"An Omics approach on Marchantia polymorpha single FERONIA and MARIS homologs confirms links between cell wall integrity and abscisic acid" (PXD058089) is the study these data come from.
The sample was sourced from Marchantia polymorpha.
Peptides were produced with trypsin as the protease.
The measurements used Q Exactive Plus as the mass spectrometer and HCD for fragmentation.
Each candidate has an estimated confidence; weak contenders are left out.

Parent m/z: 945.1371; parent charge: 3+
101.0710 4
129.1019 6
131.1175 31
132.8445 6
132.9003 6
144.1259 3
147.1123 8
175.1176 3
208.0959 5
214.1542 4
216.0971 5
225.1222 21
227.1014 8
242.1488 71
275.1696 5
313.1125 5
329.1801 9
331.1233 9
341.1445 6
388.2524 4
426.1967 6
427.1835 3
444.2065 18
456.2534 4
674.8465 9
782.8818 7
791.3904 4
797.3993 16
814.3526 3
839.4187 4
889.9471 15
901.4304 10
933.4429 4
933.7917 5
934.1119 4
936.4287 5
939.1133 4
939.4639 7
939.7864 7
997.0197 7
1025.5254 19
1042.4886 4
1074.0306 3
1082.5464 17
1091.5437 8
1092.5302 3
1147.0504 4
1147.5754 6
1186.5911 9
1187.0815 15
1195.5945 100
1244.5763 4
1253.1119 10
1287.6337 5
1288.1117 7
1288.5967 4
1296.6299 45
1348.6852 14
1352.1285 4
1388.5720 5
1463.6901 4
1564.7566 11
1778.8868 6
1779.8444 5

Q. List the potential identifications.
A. IQSDPENGTITITDSGIGMTREELQK
Estimated confidence: 99%

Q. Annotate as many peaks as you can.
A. imm Q 101.0710 | y1-H2O 129.1019 | y1 147.1123 | a2 214.1542 | int(QS) 216.0971 | b2-NH3 225.1222 | int(PE) 227.1014 | b2 242.1488 | y2 275.1696 | int(QSD-H2O) 313.1125 | b3 329.1801 | int(QSD) 331.1233 | int(PEN) 341.1445 | y3 388.2524 | b4-H2O 426.1967 | b4-NH3 427.1835 | b4 444.2065 | y12 2+ 674.8465 | y14 2+ 782.8818 | y15 2+ 839.4187 | y16 2+ 889.9471 | parent-NH3 3+ 939.4639 | y18 2+ 997.0197 | y19 2+ 1025.5254 | y20-NH3 2+ 1074.0306 | y20 2+ 1082.5464 | y9 1091.5437 | y21 2+ 1147.0504 | y22-H2O 2+ 1186.5911 | y22-NH3 2+ 1187.0815 | y22 2+ 1195.5945 | y23-NH3 2+ 1244.5763 | y23 2+ 1253.1119 | y24-NH3 2+ 1288.1117 | y24 2+ 1296.6299 | y12 1348.6852 | y25-NH3 2+ 1352.1285 | y14 1564.7566 | y16 1778.8868

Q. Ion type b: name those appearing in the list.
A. b2, b3 and b4.